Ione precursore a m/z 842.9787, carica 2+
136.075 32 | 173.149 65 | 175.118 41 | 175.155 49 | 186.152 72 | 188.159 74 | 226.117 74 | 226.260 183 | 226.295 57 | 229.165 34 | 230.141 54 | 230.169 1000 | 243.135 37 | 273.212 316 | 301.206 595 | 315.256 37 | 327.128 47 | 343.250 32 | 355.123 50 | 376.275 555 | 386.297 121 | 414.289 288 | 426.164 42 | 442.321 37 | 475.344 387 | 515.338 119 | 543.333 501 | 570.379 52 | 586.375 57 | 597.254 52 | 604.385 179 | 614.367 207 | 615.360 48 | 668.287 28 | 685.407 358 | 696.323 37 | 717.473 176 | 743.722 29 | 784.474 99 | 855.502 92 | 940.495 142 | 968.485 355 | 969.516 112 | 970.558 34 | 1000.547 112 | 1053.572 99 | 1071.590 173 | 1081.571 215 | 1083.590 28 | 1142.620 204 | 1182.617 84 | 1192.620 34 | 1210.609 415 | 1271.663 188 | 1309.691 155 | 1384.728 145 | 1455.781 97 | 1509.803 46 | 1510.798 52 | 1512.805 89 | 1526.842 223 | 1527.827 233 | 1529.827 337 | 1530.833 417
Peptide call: (+229.16)-ALEAAN(-17.03)GELEVK(+229.16) (likely)
Neutral mass: 1683.943 Da
Fragment matches: 230.17 = cleaved tag | 243.14 = int LE | 273.21 = a(1) | 301.21 = b(1) | 355.12 = int AN(-17.03)GE | 376.28 = y(1) | 386.30 = a(2) | 414.29 = b(2) | 475.34 = y(2) | 515.34 = a(3) | 543.33 = b(3) | 586.38 = y(3)-H2O | 604.39 = y(3) | 614.37 = b(4) | 685.41 = b(5) | 717.47 = y(4) | 940.50 = a(8) | 968.49 = b(8) | 1000.55 = y(7) | 1053.57 = y(8)-H2O | 1071.59 = y(8) | 1081.57 = b(9) | 1142.62 = y(9) | 1182.62 = a(10) | 1210.61 = b(10) | 1271.66 = y(10) | 1309.69 = b(11)

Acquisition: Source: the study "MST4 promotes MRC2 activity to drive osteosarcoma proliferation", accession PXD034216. Organism: Homo sapiens. Cleaved with trypsin. How were the spectra acquired? On Orbitrap Fusion, using HCD.